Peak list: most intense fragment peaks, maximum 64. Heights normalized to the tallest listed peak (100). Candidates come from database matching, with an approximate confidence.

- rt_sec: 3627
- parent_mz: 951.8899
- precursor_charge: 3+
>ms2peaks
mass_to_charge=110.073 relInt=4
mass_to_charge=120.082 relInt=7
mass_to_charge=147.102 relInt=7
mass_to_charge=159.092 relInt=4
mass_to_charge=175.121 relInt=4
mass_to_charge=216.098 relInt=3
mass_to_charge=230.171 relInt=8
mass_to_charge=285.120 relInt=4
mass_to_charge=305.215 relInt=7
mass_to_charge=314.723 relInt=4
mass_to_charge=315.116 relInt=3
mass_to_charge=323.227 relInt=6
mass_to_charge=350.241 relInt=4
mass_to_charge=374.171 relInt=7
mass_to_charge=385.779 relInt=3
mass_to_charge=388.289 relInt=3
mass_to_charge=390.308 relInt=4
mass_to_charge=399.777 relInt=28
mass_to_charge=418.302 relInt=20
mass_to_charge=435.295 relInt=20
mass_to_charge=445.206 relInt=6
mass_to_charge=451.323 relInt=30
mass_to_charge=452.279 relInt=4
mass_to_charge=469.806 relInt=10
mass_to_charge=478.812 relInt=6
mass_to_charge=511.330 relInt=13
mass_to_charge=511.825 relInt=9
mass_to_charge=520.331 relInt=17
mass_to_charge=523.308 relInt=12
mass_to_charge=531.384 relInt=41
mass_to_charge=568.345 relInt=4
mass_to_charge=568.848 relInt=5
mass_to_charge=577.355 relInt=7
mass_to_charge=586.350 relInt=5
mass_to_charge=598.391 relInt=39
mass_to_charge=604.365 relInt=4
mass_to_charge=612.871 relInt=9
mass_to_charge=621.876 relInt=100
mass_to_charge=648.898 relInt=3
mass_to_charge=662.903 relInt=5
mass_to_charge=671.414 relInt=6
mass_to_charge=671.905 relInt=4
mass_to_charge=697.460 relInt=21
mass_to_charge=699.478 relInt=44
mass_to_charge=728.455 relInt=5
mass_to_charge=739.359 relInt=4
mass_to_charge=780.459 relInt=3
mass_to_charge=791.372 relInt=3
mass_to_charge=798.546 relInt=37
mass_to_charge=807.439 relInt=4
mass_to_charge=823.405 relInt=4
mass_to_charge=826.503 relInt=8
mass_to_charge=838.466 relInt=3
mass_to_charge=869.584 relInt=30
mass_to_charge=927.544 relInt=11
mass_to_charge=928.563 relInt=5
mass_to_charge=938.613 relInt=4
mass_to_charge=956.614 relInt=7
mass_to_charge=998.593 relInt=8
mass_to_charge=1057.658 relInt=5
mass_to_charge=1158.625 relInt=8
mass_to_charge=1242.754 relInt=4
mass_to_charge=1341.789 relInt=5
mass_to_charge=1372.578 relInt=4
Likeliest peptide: (tmtpro)-IIPAVASTNAVIAAVC(cam)ATEVFK(tmtpro) [firm, 99%]
Elemental formula: C117[13C]14H219N27[15N]4O36S
Theoretical neutral mass: 2852.6331 Da
Precursor error: +5.2 ppm
Matched intensity: 48%
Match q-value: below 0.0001
From protein: NEDD8-activating enzyme E1 catalytic subunit (Uba3, Q8C878)
Residues: 309-330
Protein's organism: Mus musculus
Measured neutral mass: 2852.648 Da
Stretches of unproven order: P3-A4, N9-A10, V11-V15
Peak annotations:
ion	m/z
immonium F	120.082
internal TN	216.098
cleaved tag	305.215
internal ASTN	374.171
a(1)	390.308
b(1)	418.302
y(1)	451.323
b(2)	531.384
y(2)	598.391
y(3)	697.460
b(4)	699.478
b(5)	798.546
y(4)	826.503
b(6)	869.584
y(5)	927.544
b(7)-H2O	938.613
b(7)	956.614
y(6)	998.593
b(8)	1057.658
y(7)	1158.625
b(10)	1242.754

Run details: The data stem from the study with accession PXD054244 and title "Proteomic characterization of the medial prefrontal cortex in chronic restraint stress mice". The sample is from Mus musculus. Experimental condition: material: medial prefrontal cortex. Protease used: trypsin. These spectra were measured on Orbitrap Fusion Lumos.